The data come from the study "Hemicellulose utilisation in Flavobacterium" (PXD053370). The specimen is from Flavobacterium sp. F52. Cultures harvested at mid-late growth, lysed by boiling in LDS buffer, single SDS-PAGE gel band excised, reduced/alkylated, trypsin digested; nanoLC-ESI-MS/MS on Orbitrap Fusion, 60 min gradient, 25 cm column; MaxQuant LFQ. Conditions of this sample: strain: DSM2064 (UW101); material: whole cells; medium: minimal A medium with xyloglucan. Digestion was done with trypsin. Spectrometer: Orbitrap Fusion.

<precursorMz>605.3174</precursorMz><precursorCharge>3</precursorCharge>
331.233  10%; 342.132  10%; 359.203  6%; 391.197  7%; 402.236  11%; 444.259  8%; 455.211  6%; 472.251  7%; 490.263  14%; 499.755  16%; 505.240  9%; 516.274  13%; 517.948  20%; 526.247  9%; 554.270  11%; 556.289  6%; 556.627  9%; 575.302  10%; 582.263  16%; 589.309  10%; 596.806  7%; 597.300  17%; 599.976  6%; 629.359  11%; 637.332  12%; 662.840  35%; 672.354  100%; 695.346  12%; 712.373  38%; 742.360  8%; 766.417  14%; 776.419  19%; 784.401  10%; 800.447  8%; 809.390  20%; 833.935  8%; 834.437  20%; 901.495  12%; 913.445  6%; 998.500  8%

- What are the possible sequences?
  FDKVFFETKPEDLAK, secure, 99%

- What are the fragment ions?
  y3: 331.233
b3: 391.197
internal PEDL: 455.211
b4-H2O: 472.251
b4: 490.263
y13^3+: 517.948
internal PEDLA: 526.247
y14^3+: 556.289
y14^3+ 13C: 556.627
y5: 575.302
y10^2+: 589.309
b5: 637.332
y11^2+: 662.840
y6: 672.354
y12^2+: 712.373
b12^2+: 742.360
y13^2+: 776.419
b6: 784.401
y7: 800.447
y14^2+: 833.935
y8: 901.495
b7: 913.445